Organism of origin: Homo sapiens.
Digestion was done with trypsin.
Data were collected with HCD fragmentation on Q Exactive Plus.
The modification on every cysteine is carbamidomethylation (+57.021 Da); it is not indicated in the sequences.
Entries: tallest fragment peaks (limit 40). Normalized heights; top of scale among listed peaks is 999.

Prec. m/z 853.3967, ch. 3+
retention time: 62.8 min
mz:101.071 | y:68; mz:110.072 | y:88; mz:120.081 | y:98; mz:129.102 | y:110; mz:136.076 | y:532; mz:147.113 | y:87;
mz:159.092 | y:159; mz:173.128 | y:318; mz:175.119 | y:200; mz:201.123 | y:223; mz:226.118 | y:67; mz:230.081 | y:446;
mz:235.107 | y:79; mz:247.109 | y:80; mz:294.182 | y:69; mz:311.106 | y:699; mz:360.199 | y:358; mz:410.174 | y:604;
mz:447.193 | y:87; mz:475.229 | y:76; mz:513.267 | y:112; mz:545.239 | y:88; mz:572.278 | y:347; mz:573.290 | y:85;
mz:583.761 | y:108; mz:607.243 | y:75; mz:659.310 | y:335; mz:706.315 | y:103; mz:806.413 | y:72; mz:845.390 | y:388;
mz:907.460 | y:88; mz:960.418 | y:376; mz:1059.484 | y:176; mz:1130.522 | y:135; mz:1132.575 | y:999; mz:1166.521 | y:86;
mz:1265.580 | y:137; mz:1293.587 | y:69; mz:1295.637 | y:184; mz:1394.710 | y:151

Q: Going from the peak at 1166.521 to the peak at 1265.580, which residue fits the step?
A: gap=99.059; residue=valine (V); residue mass=99.068

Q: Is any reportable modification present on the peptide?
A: Yes, report oxidation on M3.

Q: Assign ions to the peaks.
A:
- y1, 175.119
- y3, 360.199
- y4, 475.229
- y5, 572.278
- y6, 659.310
- y7, 845.390
- y8, 960.418
- y9, 1059.484
- y10, 1130.522
- y11, 1293.587
- b4, 447.193
- b11, 1166.521
- b11^2, 583.761
- b12, 1265.580
- internal YA, 235.107
- internal PGHADE, 607.243
- imm. Q, 101.071
- imm. H, 110.072
- imm. Y, 136.076
- imm. W, 159.092

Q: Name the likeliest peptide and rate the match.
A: LAM(+15.99)DLPGHADEVYAVDWSPDGQR (99%)

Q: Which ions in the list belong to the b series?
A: b4, b11 and b12.

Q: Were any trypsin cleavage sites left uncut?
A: Zero.

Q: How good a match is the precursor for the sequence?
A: Expected m/z 853.3921; deviation +5.4 ppm.

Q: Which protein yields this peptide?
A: Notchless protein homolog 1 (NLE1, Q9NVX2), residues 448 to 470.